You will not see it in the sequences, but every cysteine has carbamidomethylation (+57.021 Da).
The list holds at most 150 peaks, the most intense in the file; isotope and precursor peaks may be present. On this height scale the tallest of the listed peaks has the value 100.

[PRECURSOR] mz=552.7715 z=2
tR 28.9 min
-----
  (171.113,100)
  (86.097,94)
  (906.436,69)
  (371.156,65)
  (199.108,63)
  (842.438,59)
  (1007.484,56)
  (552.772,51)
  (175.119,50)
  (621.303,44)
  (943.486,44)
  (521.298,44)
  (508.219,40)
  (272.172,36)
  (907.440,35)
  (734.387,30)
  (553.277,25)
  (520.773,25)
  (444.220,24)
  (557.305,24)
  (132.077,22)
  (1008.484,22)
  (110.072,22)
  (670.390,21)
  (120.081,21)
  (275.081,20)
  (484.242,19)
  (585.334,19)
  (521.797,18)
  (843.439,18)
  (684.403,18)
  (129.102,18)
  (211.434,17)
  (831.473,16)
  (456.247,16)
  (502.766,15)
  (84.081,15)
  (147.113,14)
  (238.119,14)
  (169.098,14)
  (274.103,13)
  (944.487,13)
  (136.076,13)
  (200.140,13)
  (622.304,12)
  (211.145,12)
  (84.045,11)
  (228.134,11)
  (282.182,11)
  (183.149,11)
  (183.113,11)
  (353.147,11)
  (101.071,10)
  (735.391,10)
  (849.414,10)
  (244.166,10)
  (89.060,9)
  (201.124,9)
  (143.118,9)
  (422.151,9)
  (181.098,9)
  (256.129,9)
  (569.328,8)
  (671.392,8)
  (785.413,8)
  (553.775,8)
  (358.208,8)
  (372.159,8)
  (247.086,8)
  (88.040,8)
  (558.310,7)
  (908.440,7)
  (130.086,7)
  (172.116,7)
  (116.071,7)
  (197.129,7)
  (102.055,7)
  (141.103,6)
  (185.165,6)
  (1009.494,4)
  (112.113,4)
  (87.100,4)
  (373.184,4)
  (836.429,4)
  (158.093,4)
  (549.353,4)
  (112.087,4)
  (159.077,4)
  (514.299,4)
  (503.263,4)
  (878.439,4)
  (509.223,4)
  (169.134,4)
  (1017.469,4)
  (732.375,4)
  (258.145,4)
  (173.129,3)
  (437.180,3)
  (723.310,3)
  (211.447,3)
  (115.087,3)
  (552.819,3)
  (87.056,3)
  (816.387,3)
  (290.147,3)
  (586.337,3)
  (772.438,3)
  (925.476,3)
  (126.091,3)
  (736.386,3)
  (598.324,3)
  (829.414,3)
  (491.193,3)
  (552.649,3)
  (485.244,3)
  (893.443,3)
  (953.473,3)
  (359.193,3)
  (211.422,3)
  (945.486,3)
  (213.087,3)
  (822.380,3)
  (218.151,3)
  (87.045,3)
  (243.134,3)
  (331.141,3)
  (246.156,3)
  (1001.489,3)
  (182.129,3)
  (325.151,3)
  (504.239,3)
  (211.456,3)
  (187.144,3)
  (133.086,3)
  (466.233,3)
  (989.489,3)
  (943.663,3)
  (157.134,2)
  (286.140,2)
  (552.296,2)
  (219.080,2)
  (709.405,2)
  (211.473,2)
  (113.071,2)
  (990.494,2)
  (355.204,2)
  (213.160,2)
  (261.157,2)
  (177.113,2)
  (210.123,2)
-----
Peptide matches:
1. PTGDILAM[+15.9949]DR - near certain
Formula: C45H77N13O17S | Monoisotopic mass: 1103.5281 Da | Precursor error: +0.3 ppm | Explained intensity: 64% | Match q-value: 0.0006 | Organism: Cupriavidus necator | Measured neutral mass: 1103.528 Da
Peak identities: [(86.097, "L/I immonium"), (87.100, "L/I immonium M+1"), (88.040, "D immonium"), (112.087, "R-NH3 immonium"), (158.093, "y(1)-NH3"), (159.077, "int(TG)"), (171.113, "a(2)"), (172.116, "a(2) M+1"), (175.119, "y(1)"), (181.098, "b(2)-H2O"), (199.108, "b(2)"), (219.080, "int(AM[+15.9949])"), (228.134, "a(3)"), (238.119, "b(3)-H2O"), (256.129, "b(3)"), (274.103, "int(TGD)"), (286.140, "int(GDI)"), (290.147, "y(2)"), (353.147, "b(4)-H2O"), (371.156, "b(4)"), (372.159, "b(4) M+1"), (373.184, "y(3)-CH4SO"), (437.180, "y(3)"), (444.220, "y(4)-CH4SO"), (456.247, "a(5)"), (466.233, "b(5)-H2O"), (484.242, "b(5)"), (485.244, "b(5) M+1"), (491.193, "y(4)-NH3"), (508.219, "y(4)"), (509.223, "y(4) M+1"), (520.773, "parent-CH4SO^2+"), (552.772, "parent^2+"), (553.277, "parent^2+ M+1"), (553.775, "parent^2+ M+2"), (557.305, "y(5)-CH4SO"), (558.310, "y(5)-CH4SO M+1"), (621.303, "y(5)"), (622.304, "y(5) M+1"), (670.390, "y(6)-CH4SO"), (671.392, "y(6)-CH4SO M+1"), (734.387, "y(6)"), (735.391, "y(6) M+1"), (785.413, "y(7)-CH4SO"), (842.438, "y(8)-CH4SO"), (843.439, "y(8)-CH4SO M+1"), (849.414, "y(7)"), (906.436, "y(8)"), (907.440, "y(8) M+1"), (908.440, "y(8) M+2"), (943.486, "y(9)-CH4SO"), (944.487, "y(9)-CH4SO M+1"), (945.486, "y(9)-CH4SO M+2"), (1007.484, "y(9)"), (1008.484, "y(9) M+1"), (1009.494, "y(9) M+2")]

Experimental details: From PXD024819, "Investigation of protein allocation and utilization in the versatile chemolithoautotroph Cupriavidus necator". The sample under study is from Cupriavidus necator H16. Recorded for this sample: strain: H16 (DSM 428); genome: GCA_000009285.2; material: whole cells; setting: chemostat steady state; medium: minimal medium, ammonium limitation (fructose carbon source); dilution rate: 0.25 per hour. Proteins were digested with trypsin. Peptides were fragmented with HCD and the spectra were recorded on Q Exactive HF.